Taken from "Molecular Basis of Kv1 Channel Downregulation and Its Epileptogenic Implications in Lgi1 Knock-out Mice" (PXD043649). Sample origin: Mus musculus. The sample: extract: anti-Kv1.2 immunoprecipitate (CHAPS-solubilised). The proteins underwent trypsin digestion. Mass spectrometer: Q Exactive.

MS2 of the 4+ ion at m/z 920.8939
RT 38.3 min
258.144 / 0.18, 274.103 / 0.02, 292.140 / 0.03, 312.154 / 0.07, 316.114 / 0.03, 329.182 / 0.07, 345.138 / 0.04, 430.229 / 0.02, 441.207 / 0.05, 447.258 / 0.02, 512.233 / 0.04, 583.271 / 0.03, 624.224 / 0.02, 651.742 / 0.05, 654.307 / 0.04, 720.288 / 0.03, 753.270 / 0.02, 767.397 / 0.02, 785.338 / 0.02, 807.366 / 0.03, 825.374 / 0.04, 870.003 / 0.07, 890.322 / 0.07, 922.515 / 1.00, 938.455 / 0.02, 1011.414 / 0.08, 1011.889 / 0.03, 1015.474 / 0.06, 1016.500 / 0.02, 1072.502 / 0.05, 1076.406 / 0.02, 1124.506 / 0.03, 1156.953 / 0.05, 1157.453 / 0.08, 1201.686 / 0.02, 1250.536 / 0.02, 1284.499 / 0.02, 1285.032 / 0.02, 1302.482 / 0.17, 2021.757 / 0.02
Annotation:
624.224 → y4
753.270 → y5
890.322 → y6
1302.482 → y10
651.742 → y10^2
2021.757 → y16
1156.953 → y19^2
258.144 → b2
329.182 → b3
430.229 → b4
274.103 → internal-TGD
292.140 → internal-PGH
312.154 → internal-DPV
316.114 → internal-DEA
345.138 → internal-QDT
512.233 → internal-PVDEA
583.271 → internal-PVDEAA
720.288 → internal-PQDTYD
1157.453 → y19^2 13C
Leading candidate: [Carbamidomethyl]-TVATGDPVDEAAALPGHPQDTYDPEADHEC[Carbamidomethyl]C[Carbamidomethyl]ER, probability 0.35